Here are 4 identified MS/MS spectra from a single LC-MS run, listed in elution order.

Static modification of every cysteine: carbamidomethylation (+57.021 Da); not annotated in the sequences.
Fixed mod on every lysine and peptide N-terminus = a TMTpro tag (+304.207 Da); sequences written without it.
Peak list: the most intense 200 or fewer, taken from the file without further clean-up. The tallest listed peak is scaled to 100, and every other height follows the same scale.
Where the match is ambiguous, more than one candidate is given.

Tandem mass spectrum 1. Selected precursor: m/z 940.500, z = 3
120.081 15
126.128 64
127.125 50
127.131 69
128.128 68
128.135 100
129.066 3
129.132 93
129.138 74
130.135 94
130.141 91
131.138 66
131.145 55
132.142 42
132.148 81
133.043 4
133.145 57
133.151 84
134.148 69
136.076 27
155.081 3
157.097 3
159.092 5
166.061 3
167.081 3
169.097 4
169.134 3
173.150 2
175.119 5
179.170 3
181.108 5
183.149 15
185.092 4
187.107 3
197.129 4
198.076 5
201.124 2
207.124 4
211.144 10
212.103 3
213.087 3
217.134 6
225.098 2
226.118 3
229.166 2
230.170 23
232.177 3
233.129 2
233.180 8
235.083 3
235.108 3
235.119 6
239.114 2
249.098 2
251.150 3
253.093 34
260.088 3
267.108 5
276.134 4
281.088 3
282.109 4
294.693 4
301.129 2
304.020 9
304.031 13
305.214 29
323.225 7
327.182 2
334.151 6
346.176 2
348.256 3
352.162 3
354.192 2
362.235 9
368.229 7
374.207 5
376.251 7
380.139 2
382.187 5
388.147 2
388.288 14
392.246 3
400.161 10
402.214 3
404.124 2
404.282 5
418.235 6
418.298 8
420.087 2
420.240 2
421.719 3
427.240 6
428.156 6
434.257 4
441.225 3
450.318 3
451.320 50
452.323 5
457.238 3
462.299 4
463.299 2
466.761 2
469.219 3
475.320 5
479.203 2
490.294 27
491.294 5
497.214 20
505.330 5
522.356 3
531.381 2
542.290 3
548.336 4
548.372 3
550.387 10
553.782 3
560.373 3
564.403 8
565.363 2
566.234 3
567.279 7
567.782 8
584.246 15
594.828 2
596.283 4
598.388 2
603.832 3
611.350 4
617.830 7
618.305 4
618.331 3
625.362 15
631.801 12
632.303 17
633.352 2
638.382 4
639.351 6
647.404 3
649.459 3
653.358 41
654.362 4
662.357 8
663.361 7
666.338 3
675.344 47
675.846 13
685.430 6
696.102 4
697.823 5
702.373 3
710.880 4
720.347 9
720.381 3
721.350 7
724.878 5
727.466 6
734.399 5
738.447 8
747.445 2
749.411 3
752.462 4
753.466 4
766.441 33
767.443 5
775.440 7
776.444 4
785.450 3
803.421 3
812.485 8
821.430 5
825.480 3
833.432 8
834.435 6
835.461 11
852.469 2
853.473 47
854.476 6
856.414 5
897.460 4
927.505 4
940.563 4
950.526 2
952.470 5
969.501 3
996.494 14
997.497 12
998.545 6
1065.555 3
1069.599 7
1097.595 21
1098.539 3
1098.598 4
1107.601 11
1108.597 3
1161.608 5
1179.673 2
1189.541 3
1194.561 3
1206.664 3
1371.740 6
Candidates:
1) GQYISPFHDVPIYADKDVF	secure, 99%
Modifications: only the fixed ones
Order taken from the database: P11-I12, K16-F19
Assigned peaks: 120.081: imm F; 126.128: reporter ion; 127.125: reporter ion; 127.131: reporter ion; 128.128: reporter ion; 128.135: reporter ion; 129.132: reporter ion; 129.138: reporter ion; 130.135: reporter ion; 130.141: reporter ion; 131.138: reporter ion; 131.145: reporter ion; 132.142: reporter ion; 132.148: reporter ion; 133.145: reporter ion; 133.151: reporter ion; 134.148: reporter ion; 136.076: imm Y; 305.214: intact tag; 352.162: internal-HDV; 362.235: b1+; 374.207: internal-PIY; 382.187: internal-PFH; 400.161: internal-FHD; 462.299: a2+; 463.299: a2+ isotope; 469.219: internal-SPFH; 490.294: b2+; 491.294: b2+ isotope; 497.214: internal-PFHD; 596.283: internal-PFHDV; 617.830: b8++; 618.331: b8++ isotope; 625.362: a3+; 647.404: internal-KDV; 653.358: b3+; 654.362: b3+ isotope; 663.361: internal-DKD; 666.338: b9-H2O++; 675.344: b9++; 675.846: b9++ isotope; 724.878: b10++; 734.399: internal-ADKD; 738.447: a4+; 749.411: b4-NH3+; 766.441: b4+; 767.443: b4+ isotope; 812.485: y4+; 821.430: b12-NH3++; 825.480: a5+; 835.461: b5-H2O+; 853.473: b5+; 854.476: b5+ isotope; 927.505: y5+; 950.526: b6+; 998.545: y6+; 1069.599: a7+; 1097.595: b7+; 1098.598: b7+ isotope; 1161.608: y7+; 1371.740: y9+

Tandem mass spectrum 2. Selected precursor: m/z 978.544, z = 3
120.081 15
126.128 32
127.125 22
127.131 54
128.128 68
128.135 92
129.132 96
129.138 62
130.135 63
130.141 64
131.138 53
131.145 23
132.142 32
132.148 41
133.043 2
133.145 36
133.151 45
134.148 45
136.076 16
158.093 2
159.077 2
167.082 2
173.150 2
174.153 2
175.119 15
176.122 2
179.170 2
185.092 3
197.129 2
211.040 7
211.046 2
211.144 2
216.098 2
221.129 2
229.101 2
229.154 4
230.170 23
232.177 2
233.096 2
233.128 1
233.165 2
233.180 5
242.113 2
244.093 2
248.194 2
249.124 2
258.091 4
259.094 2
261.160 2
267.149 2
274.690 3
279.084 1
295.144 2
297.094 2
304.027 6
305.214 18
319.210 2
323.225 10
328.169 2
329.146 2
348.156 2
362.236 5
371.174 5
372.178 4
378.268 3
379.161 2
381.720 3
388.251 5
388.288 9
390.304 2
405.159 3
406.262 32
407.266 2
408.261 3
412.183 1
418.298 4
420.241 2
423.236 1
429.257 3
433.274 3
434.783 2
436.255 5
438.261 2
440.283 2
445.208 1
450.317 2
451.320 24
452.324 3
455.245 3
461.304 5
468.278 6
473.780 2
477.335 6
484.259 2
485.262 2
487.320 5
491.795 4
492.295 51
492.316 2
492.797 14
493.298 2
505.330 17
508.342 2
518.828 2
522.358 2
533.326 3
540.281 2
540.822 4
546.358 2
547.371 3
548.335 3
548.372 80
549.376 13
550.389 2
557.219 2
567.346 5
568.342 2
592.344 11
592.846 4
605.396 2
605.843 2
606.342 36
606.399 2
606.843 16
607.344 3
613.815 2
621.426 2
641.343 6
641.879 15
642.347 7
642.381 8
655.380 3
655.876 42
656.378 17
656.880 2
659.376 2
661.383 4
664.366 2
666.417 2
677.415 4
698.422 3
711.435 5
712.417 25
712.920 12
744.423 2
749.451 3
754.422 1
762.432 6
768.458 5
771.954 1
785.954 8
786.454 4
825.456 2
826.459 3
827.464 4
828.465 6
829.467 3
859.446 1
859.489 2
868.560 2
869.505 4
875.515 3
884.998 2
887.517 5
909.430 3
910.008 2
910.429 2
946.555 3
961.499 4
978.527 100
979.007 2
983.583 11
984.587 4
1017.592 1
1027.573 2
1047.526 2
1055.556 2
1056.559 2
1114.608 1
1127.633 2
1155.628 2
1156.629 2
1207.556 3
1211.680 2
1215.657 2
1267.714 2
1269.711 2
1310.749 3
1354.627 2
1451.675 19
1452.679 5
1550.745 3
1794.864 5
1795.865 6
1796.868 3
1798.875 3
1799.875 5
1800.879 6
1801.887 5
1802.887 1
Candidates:
1) MKDPMVIFFTSGTTGYPK via the M+1 peak	secure, 99%
Modifications: only the fixed ones
Order taken from the database: G12-T13
Assigned peaks: 120.081: imm F; 126.128: reporter ion; 127.125: reporter ion; 127.131: reporter ion; 128.128: reporter ion; 128.135: reporter ion; 129.132: reporter ion; 129.138: reporter ion; 130.135: reporter ion; 130.141: reporter ion; 131.138: reporter ion; 131.145: reporter ion; 132.142: reporter ion; 132.148: reporter ion; 133.145: reporter ion; 133.151: reporter ion; 134.148: reporter ion; 136.076: imm Y; 159.077: internal-GT; 221.129: internal-FT-CO; 229.101: internal-PM; 233.165: internal-IF-CO; 249.124: internal-FT; 261.160: internal-IF; 267.149: internal-FF-CO; 274.690: y2++; 295.144: internal-FF; 305.214: intact tag; 328.169: internal-PMV; 408.261: a1+; 434.783: b2++; 436.255: b1+; 451.320: y1+; 452.324: y1+ isotope; 492.295: b3++; 492.797: b3++ isotope; 493.298: b3++ 2nd isotope; 540.822: b4++; 548.335: internal-KD; 548.372: y2+; 549.376: y2+ isotope; 606.342: b5++; 606.843: b5++ isotope; 607.344: b5++ 2nd isotope; 655.876: b6++; 656.378: b6++ isotope; 656.880: b6++ 2nd isotope; 711.435: y3+; 712.417: b7++; 712.920: b7++ isotope; 768.458: y4+; 785.954: b8++; 786.454: b8++ isotope; 859.489: b9++; 868.560: b2+; 869.505: y5+; 910.008: b10++; 983.583: b3+; 984.587: b3+ isotope; 1027.573: y7+; 1114.608: y8+; 1211.680: b5+; 1215.657: y9+; 1310.749: b6+

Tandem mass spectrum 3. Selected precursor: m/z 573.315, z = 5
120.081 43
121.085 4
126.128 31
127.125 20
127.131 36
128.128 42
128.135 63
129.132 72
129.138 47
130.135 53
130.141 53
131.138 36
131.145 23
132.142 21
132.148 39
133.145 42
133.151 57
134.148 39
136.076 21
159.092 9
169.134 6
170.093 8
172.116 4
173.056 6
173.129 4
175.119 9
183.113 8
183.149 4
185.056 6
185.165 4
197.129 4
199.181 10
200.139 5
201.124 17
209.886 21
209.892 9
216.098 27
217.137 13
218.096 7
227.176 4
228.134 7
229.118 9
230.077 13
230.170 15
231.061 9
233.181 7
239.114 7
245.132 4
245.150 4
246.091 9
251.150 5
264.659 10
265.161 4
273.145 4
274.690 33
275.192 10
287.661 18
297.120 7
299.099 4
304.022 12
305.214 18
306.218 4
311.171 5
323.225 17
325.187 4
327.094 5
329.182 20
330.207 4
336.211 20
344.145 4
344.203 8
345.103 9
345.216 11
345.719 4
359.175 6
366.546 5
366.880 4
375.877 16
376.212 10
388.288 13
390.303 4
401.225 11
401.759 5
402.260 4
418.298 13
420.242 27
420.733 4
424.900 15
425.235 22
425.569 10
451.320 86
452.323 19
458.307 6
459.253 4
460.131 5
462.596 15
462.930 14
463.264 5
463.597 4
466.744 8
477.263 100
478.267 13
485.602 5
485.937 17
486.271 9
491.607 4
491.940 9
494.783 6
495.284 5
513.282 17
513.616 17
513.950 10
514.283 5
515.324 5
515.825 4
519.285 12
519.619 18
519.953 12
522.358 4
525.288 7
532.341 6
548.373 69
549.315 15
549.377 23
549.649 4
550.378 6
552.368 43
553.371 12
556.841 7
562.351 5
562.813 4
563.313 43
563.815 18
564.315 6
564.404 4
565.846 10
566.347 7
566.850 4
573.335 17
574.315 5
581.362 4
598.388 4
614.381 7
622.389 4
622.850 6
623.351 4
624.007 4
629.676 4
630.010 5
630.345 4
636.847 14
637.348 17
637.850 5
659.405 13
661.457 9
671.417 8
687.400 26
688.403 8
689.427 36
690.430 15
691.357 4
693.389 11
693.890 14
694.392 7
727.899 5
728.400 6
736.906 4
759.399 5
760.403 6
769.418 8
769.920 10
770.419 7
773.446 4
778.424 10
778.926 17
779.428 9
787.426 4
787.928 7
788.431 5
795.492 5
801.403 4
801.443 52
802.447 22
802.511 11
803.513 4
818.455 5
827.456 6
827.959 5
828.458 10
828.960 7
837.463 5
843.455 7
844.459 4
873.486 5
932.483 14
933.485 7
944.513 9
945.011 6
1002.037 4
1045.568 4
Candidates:
1) DGPLNMILDDGGDLTNLIHTK via the M+2 peak	secure, 99%
Modifications: only the fixed ones
Order taken from the database: P3-L4, L8-D13, N16-L17
Assigned peaks: 126.128: reporter ion; 127.125: reporter ion; 127.131: reporter ion; 128.128: reporter ion; 128.135: reporter ion; 129.132: reporter ion; 129.138: reporter ion; 130.135: reporter ion; 130.141: reporter ion; 131.138: reporter ion; 131.145: reporter ion; 132.142: reporter ion; 132.148: reporter ion; 133.145: reporter ion; 133.151: reporter ion; 134.148: reporter ion; 230.077: internal-DGG; 305.214: intact tag; 306.218: intact tag isotope; 311.171: internal-LTN-H2O; 325.187: internal-PLN; 329.182: internal-LTN; 336.211: y3-H2O++; 344.145: internal-LDD; 345.103: internal-DDGG; 345.216: y3++; 345.719: y3++ isotope; 359.175: internal-LNM; 401.759: y4++; 402.260: y4++ isotope; 420.242: b1+; 451.320: y1+; 452.323: y1+ isotope; 459.253: b2-H2O+; 477.263: b2+; 478.267: b2+ isotope; 515.324: y6++; 515.825: y6++ isotope; 552.368: y2+; 553.371: y2+ isotope; 556.841: y7-H2O++; 565.846: y7++; 566.347: y7++ isotope; 566.850: y7++ 2nd isotope; 622.389: y8++; 659.405: a4+; 671.417: y3-H2O+; 687.400: b4+; 688.403: b4+ isotope; 689.427: y3+; 690.430: y3+ isotope; 773.446: a5+; 801.443: b5+; 802.447: b5+ isotope; 802.511: y4+; 803.513: y4+ isotope; 932.483: b6+; 933.485: b6+ isotope; 1045.568: b7+

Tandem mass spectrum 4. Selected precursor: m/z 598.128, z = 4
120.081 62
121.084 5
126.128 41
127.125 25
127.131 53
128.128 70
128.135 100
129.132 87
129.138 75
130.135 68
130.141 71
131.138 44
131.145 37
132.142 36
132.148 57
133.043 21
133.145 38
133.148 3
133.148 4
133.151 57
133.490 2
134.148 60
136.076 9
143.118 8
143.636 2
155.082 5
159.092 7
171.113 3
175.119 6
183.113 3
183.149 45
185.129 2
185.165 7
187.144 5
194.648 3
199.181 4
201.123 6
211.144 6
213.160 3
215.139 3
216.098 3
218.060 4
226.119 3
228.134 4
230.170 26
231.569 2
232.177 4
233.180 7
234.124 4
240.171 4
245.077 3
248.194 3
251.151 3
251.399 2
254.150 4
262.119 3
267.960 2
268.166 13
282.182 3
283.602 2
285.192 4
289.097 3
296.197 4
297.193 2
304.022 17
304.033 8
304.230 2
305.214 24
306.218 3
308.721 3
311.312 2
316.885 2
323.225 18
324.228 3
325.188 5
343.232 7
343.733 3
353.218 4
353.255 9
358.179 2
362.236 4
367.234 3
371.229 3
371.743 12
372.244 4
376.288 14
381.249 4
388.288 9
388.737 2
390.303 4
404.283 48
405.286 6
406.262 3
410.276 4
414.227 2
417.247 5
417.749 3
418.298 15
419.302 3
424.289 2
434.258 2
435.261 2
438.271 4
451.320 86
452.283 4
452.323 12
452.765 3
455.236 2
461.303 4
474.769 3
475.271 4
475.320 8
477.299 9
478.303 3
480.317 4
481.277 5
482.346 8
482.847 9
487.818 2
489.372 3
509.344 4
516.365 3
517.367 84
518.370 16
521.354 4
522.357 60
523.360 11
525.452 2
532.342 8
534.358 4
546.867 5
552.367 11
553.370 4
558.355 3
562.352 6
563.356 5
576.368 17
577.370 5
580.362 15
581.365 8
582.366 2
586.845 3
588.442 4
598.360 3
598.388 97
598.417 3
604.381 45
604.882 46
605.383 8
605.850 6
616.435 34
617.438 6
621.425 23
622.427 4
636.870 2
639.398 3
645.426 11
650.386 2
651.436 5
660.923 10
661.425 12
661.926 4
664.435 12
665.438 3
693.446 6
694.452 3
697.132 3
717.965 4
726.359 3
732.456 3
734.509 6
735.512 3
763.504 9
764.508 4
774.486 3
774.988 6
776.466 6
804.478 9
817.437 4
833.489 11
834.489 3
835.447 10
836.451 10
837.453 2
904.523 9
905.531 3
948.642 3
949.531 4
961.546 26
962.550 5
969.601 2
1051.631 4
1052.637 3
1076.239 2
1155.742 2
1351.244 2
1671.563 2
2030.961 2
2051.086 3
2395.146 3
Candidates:
1) VLVCGAGPIGIVTLLVAK via the M+1 peak	secure, 99%
Modifications: only the fixed ones
Order taken from the database: P8-V12, T13-L14
Assigned peaks: 126.128: reporter ion; 127.125: reporter ion; 127.131: reporter ion; 128.128: reporter ion; 128.135: reporter ion; 129.132: reporter ion; 129.138: reporter ion; 130.135: reporter ion; 130.141: reporter ion; 131.138: reporter ion; 131.145: reporter ion; 132.142: reporter ion; 132.148: reporter ion; 133.043: imm C(cam); 133.145: reporter ion; 133.148: reporter ion; 133.148: reporter ion; 133.151: reporter ion; 134.148: reporter ion; 226.119: internal-AGP; 268.166: internal-GPI; 289.097: internal-CGA; 305.214: intact tag; 306.218: intact tag isotope; 325.188: internal-GPIG; 371.229: internal-GIVT; 376.288: a1+; 381.249: internal-PIGI; 404.283: b1+; 405.286: b1+ isotope; 451.320: y1+; 452.323: y1+ isotope; 480.317: internal-PIGIV; 489.372: a2+; 517.367: b2+; 518.370: b2+ isotope; 522.357: y2+; 523.360: y2+ isotope; 581.365: internal-PIGIVT; 582.366: internal-PIGIVT isotope; 588.442: a3+; 616.435: b3+; 617.438: b3+ isotope; 621.425: y3+; 622.427: y3+ isotope; 734.509: y4+; 735.512: y4+ isotope; 776.466: b4+; 833.489: b5+; 834.489: b5+ isotope; 904.523: b6+; 905.531: b6+ isotope; 948.642: y6+; 961.546: b7+; 962.550: b7+ isotope

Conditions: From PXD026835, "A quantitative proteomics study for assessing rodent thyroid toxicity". The origin of the sample is Rattus norvegicus. Conditions of this sample: strain: Wistar (RjHan:WI), male; material: liver; fraction: 1. The protein sample was treated with trypsin for digestion. Mass spectrometer: Q Exactive HF. Fragmentation method: HCD.